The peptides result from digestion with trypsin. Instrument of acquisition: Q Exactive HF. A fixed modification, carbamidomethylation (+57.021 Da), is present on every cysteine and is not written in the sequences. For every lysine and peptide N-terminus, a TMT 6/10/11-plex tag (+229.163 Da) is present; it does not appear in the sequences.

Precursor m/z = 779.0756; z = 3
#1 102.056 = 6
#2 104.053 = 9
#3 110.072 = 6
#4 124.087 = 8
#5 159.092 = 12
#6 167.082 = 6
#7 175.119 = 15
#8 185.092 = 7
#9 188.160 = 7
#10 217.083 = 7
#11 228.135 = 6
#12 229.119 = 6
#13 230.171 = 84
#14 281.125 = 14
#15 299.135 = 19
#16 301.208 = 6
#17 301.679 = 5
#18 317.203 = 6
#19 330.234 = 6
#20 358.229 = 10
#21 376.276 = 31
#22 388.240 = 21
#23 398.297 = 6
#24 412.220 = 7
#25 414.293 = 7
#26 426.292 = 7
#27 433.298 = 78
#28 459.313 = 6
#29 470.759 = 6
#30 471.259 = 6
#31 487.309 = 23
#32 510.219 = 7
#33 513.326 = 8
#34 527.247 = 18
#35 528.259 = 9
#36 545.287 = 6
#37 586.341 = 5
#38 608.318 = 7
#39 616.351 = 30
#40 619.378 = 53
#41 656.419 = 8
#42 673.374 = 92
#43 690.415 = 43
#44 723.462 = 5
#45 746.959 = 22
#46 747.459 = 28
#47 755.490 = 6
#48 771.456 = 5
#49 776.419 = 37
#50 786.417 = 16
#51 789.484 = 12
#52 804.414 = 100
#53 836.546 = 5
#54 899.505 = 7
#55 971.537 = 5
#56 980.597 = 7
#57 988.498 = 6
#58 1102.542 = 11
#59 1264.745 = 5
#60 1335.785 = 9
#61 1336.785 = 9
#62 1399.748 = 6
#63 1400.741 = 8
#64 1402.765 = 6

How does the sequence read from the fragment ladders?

Precursor (3+) at m/z 779.0756: neutral mass 2334.205 Da.

The y series goes from the C-terminus, and its starting value is water plus a proton (19.018):
y1 376.276: +357.258 = K(+229.16)
y2 433.298: +57.022 = G
y3 619.378: +186.080 = W
y4 690.415: +71.037 = A
y5 789.484: +99.069 = V
How far from the last y ion to MH+? 1545.73 = unidentified residues

In the b series, reading runs from the N-terminus and begins at a proton (1.007):
b1 317.203: +316.196 = S with the terminal +229.16
b2 388.240: +71.037 = A
b3 487.309: +99.069 = V
b4 616.351: +129.042 = E
b5 673.374: +57.023 = G
b6 804.414: +131.040 = M
b8 988.498: +184.084 = perhaps P + S (order unknown)
b9 1102.542: +114.044 = N

Joining the ladders at b 1102.542 and y 789.484: 444.19 = unidentified residues

Partial sequence: SAVEGM<184.084>N<444.19>VAWGK.

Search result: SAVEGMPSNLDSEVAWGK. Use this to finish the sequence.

PS weighs 184.085, for the gap of 184.084.
LDSE weighs 444.186, for the gap of 444.19.
Calculated mass 2334.193 Da; observed 2334.205 Da.

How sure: secure, 99%
Peak identities: 376.276 -> y1, 433.298 -> y2, 619.378 -> y3, 690.415 -> y4, 789.484 -> y5, 317.203 -> b1, 388.240 -> b2, 487.309 -> b3, 616.351 -> b4, 673.374 -> b5, 804.414 -> b6, 988.498 -> b8, 1102.542 -> b9, 301.679 -> y3-NH3^2, 459.313 -> a3, 776.419 -> a6, 167.082 -> PS-H2O internal, 185.092 -> PS internal, 217.083 -> SE internal, 228.135 -> NL internal, 229.119 -> VE internal, 281.125 -> PSN-H2O internal, 299.135 -> PSN internal, 412.220 -> PSNL internal, 527.247 -> PSNLD internal, 102.056 -> imm E, 104.053 -> imm M, 159.092 -> imm W, 230.171 -> whole tag
Probable co-eluting peptide: QVEAELLPCLR (2+), giving 175.119 -> y1, 545.287 -> y4, 586.341 -> b3, 771.456 -> y6, 786.417 -> b5, 899.505 -> b6, 971.537 -> y8